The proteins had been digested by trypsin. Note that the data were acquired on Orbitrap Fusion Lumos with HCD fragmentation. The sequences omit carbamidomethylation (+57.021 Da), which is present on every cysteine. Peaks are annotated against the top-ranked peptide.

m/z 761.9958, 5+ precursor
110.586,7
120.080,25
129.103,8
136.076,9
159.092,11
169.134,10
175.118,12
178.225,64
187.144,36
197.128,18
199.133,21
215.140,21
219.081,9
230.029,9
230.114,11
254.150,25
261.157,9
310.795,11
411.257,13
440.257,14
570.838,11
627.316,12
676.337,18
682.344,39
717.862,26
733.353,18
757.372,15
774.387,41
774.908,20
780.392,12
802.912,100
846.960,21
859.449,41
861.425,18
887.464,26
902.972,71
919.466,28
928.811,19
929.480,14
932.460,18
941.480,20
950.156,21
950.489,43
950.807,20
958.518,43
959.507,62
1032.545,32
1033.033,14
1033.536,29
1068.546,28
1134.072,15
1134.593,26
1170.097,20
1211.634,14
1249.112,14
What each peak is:
175.118  y(1) +R
682.344  y(12)++
717.862  y(13)++ +A
802.912  y(15)++ +GL
859.449  y(16)++ +L
902.972  y(17)++ +S
959.507  y(18)++ +L
1033.033  y(19)++ +M(ox)
1068.546  y(20)++ +A
1134.072  y(21)++ +M
950.156  y(28)+++
627.316  b(7)
774.387  b(8) +F
887.464  b(9) +L
958.518  b(10) +A
1211.634  b(13) +PVG
950.489  y(18)-H2O++
941.480  b(10)-NH3
129.103  a(2)
169.134  int(PV-CO)
197.128  int(PV)
219.081  int(AM(ox))
230.114  int(SAA)
254.150  int(PVG)
120.080  F immonium
1033.536  y(19)++ iso1
Proposed sequence: VGAADNVFLAPVGVSAAMAM(ox)LSLGLAGDTHQEVHTALR, probability 90%
Mods: oxidation on M20
Molecular formula: C165H269N47O52S2
Calculated mass: 3804.9291 Da
Mass error: +3.5 ppm
Share of listed intensity explained: 58%
Backbone bonds with an ion: 15 of 37
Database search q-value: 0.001
Neutral mass: 3804.943 Da
Order taken from the database: V1-V7, P11-G13, V14-A17, G24-L25, G27-L37